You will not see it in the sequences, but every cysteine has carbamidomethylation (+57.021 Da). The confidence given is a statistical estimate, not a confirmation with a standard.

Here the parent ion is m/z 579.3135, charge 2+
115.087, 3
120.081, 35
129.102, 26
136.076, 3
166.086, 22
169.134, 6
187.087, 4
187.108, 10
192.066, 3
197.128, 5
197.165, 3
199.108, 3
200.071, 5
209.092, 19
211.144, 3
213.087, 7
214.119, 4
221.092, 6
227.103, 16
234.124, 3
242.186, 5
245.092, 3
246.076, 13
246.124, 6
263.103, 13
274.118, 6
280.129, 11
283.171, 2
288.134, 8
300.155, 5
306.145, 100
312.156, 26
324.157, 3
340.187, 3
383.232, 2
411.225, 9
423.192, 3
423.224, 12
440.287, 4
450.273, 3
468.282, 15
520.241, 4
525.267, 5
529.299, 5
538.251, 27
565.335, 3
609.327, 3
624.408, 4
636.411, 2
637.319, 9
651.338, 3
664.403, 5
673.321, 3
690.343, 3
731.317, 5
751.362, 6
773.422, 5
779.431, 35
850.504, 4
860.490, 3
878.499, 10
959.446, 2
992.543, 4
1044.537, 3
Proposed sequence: KLPEPVDVNF, 99%
Molecular formula: C54H84N12O16 | Theoretical neutral mass: 1156.6128 Da | Mass error: -0.3 ppm | Bonds covered: 7 of 9 | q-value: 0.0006 | Organism: Caenorhabditis elegans | Specificity: one end was not made by the enzyme | Order not shown by the fragments: K1-L2, P3-E4
Fragment ions: 120.08 = F immonium | 166.09 = y1 | 242.19 = b2 | 263.10 = y2-NH3 | 280.13 = y2 | 283.17 = b5^2+ | 306.15 = internal PEP-H2O | 312.16 = internal PVD | 324.16 = internal PEP | 340.19 = internal LPE | 411.23 = internal PVDV | 423.22 = internal PEPV | 440.29 = a4 | 450.27 = b4-H2O | 468.28 = b4 | 525.27 = internal PVDVN | 538.25 = internal PEPVD | 565.34 = b5 | 636.41 = a6 | 637.32 = internal PEPVDV | 664.40 = b6 | 673.32 = y6-NH3 | 690.34 = y6 | 779.43 = b7 | 850.50 = a8 | 860.49 = b8-H2O | 878.50 = b8 | 992.54 = b9

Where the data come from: Sample organism: Caenorhabditis elegans. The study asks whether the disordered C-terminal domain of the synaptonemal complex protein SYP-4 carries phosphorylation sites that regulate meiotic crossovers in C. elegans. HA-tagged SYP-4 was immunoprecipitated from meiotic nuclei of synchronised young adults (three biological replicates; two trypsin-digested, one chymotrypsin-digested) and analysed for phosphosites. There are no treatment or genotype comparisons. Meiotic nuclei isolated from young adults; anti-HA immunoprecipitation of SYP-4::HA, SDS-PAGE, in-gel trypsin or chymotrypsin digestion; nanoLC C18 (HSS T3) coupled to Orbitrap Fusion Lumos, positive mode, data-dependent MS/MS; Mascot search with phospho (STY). Experimental condition: strain: syp-4::ha(ie29); gfp::cosa-1(meIs8); genotype: HA-tagged SYP-4, GFP-tagged COSA-1; material: meiotic nuclei from germline; time: young adult (48 hours after L1); medium: peptone-enriched nematode growth medium with E. coli OP50; treatment: bait: anti-HA antibody (SYP-4::HA); extract: anti-HA immunoprecipitation, in-gel digestion. The sample was digested using chymotrypsin.